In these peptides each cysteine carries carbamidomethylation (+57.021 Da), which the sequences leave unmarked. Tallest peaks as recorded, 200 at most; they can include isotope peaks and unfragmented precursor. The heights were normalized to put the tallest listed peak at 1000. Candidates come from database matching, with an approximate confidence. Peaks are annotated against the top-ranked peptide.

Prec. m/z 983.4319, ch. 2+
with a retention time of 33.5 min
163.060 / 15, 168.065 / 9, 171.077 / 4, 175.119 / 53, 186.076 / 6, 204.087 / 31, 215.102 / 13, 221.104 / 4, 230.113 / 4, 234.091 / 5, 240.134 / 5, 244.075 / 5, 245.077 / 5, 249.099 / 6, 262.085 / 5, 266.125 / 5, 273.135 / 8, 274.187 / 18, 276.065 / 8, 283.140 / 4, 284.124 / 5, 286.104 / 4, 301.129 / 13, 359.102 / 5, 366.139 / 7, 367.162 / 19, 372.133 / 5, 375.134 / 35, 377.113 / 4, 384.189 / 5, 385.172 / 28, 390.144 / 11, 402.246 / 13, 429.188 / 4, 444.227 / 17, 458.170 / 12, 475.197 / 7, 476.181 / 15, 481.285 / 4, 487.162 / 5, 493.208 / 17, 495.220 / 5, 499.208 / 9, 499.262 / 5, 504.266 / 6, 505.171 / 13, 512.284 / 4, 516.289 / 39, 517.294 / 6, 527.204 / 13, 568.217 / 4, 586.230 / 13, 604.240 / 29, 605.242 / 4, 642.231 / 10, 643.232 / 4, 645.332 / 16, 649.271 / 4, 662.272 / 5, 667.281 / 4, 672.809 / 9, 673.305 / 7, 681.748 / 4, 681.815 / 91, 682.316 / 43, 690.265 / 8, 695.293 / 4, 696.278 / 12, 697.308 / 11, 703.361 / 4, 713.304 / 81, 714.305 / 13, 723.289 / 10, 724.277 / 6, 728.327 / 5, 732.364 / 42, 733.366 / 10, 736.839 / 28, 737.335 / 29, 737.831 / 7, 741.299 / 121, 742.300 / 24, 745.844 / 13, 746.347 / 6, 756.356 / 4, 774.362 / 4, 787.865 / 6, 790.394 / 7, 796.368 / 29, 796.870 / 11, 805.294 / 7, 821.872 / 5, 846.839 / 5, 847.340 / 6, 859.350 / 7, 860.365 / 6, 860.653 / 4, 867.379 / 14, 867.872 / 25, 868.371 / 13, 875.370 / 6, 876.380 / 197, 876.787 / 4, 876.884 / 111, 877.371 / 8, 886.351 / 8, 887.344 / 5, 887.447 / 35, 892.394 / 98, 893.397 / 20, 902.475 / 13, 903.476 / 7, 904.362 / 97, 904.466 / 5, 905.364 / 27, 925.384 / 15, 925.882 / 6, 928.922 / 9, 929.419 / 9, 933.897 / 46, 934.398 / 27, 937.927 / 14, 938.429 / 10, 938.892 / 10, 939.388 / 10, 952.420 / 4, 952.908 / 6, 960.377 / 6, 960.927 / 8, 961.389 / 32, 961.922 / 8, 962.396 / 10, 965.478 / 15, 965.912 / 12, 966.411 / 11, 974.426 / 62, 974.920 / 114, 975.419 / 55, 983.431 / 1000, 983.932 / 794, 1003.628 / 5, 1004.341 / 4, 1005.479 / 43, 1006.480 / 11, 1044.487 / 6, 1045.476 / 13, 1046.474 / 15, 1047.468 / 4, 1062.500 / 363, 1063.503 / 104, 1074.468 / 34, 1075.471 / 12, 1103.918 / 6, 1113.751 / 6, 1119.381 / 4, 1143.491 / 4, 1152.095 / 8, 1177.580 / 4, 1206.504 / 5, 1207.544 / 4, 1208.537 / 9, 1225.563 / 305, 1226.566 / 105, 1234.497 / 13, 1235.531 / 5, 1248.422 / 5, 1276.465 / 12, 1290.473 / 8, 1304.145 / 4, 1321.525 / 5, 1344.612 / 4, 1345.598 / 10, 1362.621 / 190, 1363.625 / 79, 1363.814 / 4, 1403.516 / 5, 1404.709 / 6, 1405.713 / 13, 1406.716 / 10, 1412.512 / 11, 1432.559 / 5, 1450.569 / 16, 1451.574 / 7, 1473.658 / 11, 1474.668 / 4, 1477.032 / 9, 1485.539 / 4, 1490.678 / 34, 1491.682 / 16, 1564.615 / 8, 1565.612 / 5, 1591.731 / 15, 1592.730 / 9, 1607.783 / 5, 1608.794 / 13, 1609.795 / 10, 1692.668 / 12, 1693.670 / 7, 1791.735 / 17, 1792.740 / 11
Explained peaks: 175.119 y1, 274.187 y2, 402.246 y3, 516.289 y4, 645.332 y5, 732.364 y6, 892.394 y7, 1005.479 y8, 1062.500 y9, 1225.563 y10, 1362.621 y11, 681.815 y11++, 1490.678 y12, 745.844 y12++, 1591.731 y13, 796.368 y13++, 876.380 y14++, 933.897 y15++, 215.102 b2, 375.134 b3, 476.181 b4, 604.240 b5, 741.299 b6, 904.362 b7, 961.389 b8, 1074.468 b9, 1234.497 b10, 1321.525 b11, 1450.569 b12, 1564.615 b13, 1692.668 b14, 846.839 b14++, 1791.735 b15, 499.262 y4-NH3, 875.370 y7-NH3, 1044.487 y9-H2O, 1045.476 y9-NH3, 1207.544 y10-H2O, 1208.537 y10-NH3, 1344.612 y11-H2O, 1345.598 y11-NH3, 672.809 y11-H2O++, 1473.658 y12-NH3, 736.839 y12-H2O++, 737.335 y12-NH3++, 867.379 y14-H2O++, 867.872 y14-NH3++, 925.384 y15-NH3++, 458.170 b4-H2O, 586.230 b5-H2O, 723.289 b6-H2O, 724.277 b6-NH3, 886.351 b7-H2O, 1432.559 b12-H2O, 713.304 a6, 1046.474 a9, 1206.504 a10, 974.426 prec-H2O++, 974.920 prec-NH3++, 983.431 prec++, 230.113 int. TQ, 234.091 int. CT-CO, 244.075 int. CT-H2O, 262.085 int. CT, 266.125 int. QH, 273.135 int. HY-CO, 276.065 int. DC, 301.129 int. HY, 359.102 int. DCT-H2O, 372.133 int. CTQ-H2O, 377.113 int. DCT, 390.144 int. CTQ, 429.188 int. QHY, 505.171 int. DCTQ, 527.204 int. CTQH, 517.294 y4 iso1, 605.242 b5 iso1, 673.305 y11-H2O++ iso1, 682.316 y11++ iso1, 714.305 a6 iso1, 733.366 y6 iso1, 737.831 y12-NH3++ iso1, 742.300 b6 iso1, 746.347 y12++ iso1, 796.870 y13++ iso1, 847.340 b14++ iso1, 868.371 y14-NH3++ iso1, 876.884 y14++ iso1, 893.397 y7 iso1, 905.364 b7 iso1, 925.882 y15-NH3++ iso1, 934.398 y15++ iso1, 962.396 b8 iso1, 975.419 prec-NH3++ iso1, 983.932 prec++ iso1, 1006.480 y8 iso1, 1047.468 a9 iso1, 1063.503 y9 iso1, 1075.471 b9 iso1, 1226.566 y10 iso1, 1363.625 y11 iso1, 1451.574 b12 iso1, 1474.668 y12-NH3 iso1, 1491.682 y12 iso1, 1565.612 b13 iso1, 1592.730 y13 iso1, 1693.670 b14 iso1, 1792.740 b15 iso1
Possible sequences:
  VDCTQHYGLCSENQVR (confidence 0.99)
Monoisotopic mass: 1964.8469 Da
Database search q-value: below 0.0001

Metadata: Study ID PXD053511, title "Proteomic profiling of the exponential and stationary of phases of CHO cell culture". In terms of species, the sample is from Cricetulus griseus. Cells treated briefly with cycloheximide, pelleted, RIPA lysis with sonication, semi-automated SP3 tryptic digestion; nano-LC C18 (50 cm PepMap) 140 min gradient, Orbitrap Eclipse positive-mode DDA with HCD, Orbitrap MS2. Experimental condition: strain: CHO-K1GS (non-antibody producing); material: cell pellet; medium: CD FortiCHO with 4 mM L-glutamine; treatment: cycloheximide before harvest; dose: 100 µg/ml for 5 min; time: 96 h (exponential phase). The proteins had been digested by trypsin. Precursors were fragmented using HCD; instrument: Orbitrap Eclipse.